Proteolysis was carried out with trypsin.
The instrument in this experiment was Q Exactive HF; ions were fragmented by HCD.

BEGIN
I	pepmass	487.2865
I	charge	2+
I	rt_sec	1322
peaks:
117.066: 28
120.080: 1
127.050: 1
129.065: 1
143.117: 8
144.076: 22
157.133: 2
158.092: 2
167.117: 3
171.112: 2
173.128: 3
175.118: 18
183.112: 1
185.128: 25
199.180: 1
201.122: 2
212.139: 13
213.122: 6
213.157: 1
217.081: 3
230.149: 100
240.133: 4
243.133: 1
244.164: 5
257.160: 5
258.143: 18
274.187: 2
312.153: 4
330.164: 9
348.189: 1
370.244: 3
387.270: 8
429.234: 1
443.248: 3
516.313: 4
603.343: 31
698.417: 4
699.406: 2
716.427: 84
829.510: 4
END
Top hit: [+57.0215]-SILSELVR, probability 0.80
Fragment matches:
mz,ion
117.066,a1
158.092,y1-NH3
173.128,int(LS-CO)
175.118,y1
183.112,int(LS-H2O)
201.122,int(LS)
213.157,int(LV)
217.081,int(SE)
230.149,a2
240.133,b2-H2O
243.133,int(EL)
257.160,y2-NH3
258.143,b2
274.187,y2
312.153,int(LSE-H2O)
330.164,int(LSE)
370.244,y3-NH3
387.270,y3
429.234,int(SELV)
443.248,int(ILSE)
516.313,y4
603.343,y5
698.417,y6-H2O
699.406,y6-NH3
716.427,y6
829.510,y7